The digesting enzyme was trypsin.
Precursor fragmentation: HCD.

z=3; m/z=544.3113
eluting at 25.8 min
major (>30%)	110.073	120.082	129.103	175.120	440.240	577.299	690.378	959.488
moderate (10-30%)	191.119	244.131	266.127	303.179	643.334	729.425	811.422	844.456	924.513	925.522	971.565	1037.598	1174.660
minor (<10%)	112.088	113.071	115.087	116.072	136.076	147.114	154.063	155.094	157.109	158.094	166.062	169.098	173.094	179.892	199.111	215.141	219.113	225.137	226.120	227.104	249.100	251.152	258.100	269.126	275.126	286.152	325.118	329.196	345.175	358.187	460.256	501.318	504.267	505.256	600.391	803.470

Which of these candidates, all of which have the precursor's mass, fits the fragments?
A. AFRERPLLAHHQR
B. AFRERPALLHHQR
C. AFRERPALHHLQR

Candidate B. Matched b and y ion counts: 6 for A, 8 for B and 6 for C.

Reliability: secure
Peak identities:
175.120 y1+
303.179 y2+
440.240 y3+
577.299 y4+
690.378 y5+
803.470 y6+
971.565 y8+
219.113 b2+
504.267 b4+
157.109 y1-H2O+
158.094 y1-NH3+
286.152 y2-NH3+
358.187 b3-NH3+
643.334 b5-NH3+
811.422 b7-NH3+
924.513 b8-NH3+
1037.598 b9-NH3+
1174.660 b10-NH3+
191.119 a2+
169.098 internal PA
251.152 internal LH
266.127 internal HQ
275.126 internal HH
110.073 Imm-H
112.088 Imm-R-NH3
120.082 Imm-F